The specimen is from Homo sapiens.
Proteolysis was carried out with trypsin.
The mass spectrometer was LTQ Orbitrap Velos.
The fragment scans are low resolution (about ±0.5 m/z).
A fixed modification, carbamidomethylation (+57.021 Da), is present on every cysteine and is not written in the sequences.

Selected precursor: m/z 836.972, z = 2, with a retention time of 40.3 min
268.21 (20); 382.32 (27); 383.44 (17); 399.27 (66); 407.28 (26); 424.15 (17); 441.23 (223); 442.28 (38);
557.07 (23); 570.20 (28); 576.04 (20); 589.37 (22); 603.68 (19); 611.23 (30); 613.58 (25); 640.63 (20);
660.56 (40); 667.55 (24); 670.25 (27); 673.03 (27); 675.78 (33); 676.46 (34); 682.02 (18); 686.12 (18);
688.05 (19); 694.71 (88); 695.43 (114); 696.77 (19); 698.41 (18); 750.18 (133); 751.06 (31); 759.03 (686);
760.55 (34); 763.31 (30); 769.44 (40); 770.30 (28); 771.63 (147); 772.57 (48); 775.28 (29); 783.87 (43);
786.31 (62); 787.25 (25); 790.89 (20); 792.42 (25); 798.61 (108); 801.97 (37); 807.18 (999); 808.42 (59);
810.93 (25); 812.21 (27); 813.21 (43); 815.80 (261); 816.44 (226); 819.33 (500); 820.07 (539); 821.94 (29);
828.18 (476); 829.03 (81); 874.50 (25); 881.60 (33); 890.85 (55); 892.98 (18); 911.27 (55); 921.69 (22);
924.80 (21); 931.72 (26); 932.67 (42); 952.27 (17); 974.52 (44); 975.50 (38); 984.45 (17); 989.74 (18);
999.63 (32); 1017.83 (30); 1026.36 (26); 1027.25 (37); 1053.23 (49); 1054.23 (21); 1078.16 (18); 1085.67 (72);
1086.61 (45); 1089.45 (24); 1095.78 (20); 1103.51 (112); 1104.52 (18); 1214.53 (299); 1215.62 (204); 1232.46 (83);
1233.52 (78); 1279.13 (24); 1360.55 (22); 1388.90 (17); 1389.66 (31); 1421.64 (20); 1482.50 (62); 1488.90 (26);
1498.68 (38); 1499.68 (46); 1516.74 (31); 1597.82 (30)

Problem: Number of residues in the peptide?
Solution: Residue count: 14.

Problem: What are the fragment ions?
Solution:
  974.52 y9
  1103.51 y10
  1232.46 y11
  694.71 y12 2+
  1516.74 y13
  759.03 y13 2+
  441.23 b3
  570.20 b4
  1214.53 y11-H2O
  1499.68 y13-NH3
  268.21 b2-NH3
  750.18 b13 2+ or y13-H2O 2+
  828.18 parent-H2O 2+
  442.28 b3 isotope
  1104.52 y10 isotope
  1215.62 y11-H2O isotope
  1233.52 y11 isotope

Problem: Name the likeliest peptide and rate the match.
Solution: RKREELSNVLAAMR (99%)

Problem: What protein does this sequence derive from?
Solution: Large ribosomal subunit protein eL36 (RPL36, Q9Y3U8), residues 85 to 98.